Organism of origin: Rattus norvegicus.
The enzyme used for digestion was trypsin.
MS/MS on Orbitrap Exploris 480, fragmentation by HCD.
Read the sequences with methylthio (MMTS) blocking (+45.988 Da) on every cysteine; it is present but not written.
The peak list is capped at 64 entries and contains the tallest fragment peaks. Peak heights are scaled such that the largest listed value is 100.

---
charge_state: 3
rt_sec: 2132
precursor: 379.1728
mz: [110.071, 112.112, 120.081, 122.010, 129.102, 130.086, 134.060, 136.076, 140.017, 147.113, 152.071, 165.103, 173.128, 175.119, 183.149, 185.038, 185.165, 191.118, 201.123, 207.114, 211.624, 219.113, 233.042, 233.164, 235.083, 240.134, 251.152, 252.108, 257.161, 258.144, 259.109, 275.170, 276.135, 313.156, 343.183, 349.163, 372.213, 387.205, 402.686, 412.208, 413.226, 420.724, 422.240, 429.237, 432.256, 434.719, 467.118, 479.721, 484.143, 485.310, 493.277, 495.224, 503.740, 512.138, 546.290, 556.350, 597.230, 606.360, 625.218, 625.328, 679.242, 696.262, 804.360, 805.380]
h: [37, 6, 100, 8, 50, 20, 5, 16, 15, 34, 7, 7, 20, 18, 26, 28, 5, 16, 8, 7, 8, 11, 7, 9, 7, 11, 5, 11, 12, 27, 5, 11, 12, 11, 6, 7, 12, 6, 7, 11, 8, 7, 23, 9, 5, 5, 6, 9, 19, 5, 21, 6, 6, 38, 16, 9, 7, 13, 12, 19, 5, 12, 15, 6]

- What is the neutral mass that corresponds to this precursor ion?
  Applying (m/z − 1.00728) × 3 yields 1134.497 Da.

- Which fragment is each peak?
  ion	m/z
y1	147.113
y2	275.170
y3	422.240
y3++	211.624
y4	493.277
y5	606.360
y6++	372.213
y7++	429.237
y8++	503.740
y1-H2O	129.102
y1-NH3	130.086
y2-H2O	257.161
y2-NH3	258.144
y7-NH3++	420.724
y8-NH3++	495.224
b4-H2O	512.138
b5-H2O	625.218
b6-H2O	696.262
int AF-CO	191.118
int AF	219.113
int HL	251.152
int NH	252.108
int FQ	276.135
imm H	110.071
imm F	120.081

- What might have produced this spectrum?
  ECNHLAFQK - 0.99

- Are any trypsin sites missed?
  None present.

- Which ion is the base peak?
  m/z 120.081 is imm F: the immonium ion of phenylalanine.

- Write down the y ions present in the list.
  y1, y2, y3, y4, y5, y6, y7 and y8.